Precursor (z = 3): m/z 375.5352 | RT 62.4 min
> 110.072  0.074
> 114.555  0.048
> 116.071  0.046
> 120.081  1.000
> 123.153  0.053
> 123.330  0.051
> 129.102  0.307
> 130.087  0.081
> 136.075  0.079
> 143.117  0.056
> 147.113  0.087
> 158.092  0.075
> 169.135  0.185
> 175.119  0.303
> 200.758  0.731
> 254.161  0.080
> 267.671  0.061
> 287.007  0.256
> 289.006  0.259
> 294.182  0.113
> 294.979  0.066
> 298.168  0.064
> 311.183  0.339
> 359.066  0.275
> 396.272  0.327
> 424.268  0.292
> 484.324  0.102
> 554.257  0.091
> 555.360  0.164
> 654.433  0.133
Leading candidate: RPGIFEMFK (near certain, 99%)
Chemical formula: C53H81N13O12S
Precursor error: -0.9 ppm
Share of listed intensity explained: 45%
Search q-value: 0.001
From protein: Uncharacterized protein LOC724536 (724536, A0A7M7LIA9)
Position in protein: 187-195
Fragment assignments: 120.081: imm(F), 129.102: y1-H2O, 130.087: y1-NH3, 147.113: y1, 254.161: b2, 294.182: y2, 311.183: b3, 396.272: a4, 424.268: b4

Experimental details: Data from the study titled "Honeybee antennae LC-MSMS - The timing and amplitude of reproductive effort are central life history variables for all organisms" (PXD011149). The sample was sourced from Apis mellifera. Digestion protease: trypsin. The measurements were made on Q Exactive.